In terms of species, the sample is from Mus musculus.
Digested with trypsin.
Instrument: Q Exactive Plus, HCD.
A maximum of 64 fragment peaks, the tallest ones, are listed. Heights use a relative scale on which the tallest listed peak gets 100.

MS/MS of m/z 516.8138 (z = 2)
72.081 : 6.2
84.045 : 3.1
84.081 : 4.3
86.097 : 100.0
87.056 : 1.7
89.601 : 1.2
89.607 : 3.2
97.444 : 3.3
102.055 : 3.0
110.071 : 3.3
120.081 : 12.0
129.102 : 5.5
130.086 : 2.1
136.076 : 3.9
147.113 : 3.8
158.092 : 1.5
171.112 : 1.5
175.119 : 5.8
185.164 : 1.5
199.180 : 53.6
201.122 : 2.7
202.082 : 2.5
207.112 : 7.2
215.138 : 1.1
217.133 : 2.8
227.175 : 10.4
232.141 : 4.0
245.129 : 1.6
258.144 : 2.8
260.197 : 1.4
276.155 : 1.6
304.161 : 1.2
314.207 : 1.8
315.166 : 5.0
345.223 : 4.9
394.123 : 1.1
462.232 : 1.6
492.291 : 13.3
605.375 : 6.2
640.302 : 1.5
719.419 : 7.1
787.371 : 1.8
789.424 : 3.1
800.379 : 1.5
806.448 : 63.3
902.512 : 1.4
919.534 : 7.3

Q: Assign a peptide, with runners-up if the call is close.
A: IISNLFLGR - 0.99

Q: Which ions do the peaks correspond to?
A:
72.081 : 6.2 [?]
84.045 : 3.1 [?]
84.081 : 4.3 [?]
86.097 : 100.0 [Imm-L/I]
87.056 : 1.7 [Imm-N]
89.601 : 1.2 [?]
89.607 : 3.2 [?]
97.444 : 3.3 [?]
102.055 : 3.0 [?]
110.071 : 3.3 [?]
120.081 : 12.0 [Imm-F]
129.102 : 5.5 [?]
130.086 : 2.1 [?]
136.076 : 3.9 [?]
147.113 : 3.8 [?]
158.092 : 1.5 [y(1)-NH3]
171.112 : 1.5 [internal LG]
175.119 : 5.8 [y(1)]
185.164 : 1.5 [?]
199.180 : 53.6 [a(2)]
201.122 : 2.7 [internal IS]
202.082 : 2.5 [internal SN]
207.112 : 7.2 [?]
215.138 : 1.1 [?]
217.133 : 2.8 [?]
227.175 : 10.4 [b(2)]
232.141 : 4.0 [y(2)]
245.129 : 1.6 [?]
258.144 : 2.8 [?]
260.197 : 1.4 [?]
276.155 : 1.6 [?]
304.161 : 1.2 [?]
314.207 : 1.8 [b(3)]
315.166 : 5.0 [internal ISN]
345.223 : 4.9 [y(3)]
394.123 : 1.1 [?]
462.232 : 1.6 [internal SNLF]
492.291 : 13.3 [y(4)]
605.375 : 6.2 [y(5)]
640.302 : 1.5 [?]
719.419 : 7.1 [y(6)]
787.371 : 1.8 [?]
789.424 : 3.1 [y(7)-NH3]
800.379 : 1.5 [?]
806.448 : 63.3 [y(7)]
902.512 : 1.4 [y(8)-NH3]
919.534 : 7.3 [y(8)]

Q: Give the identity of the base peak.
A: The ion Imm-L/I accounts for m/z 86.097: the immonium ion of leucine or isoleucine.

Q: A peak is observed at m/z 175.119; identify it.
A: m/z: 175.119 | Ion: y(1) | Description: the last residue (R), charge 1+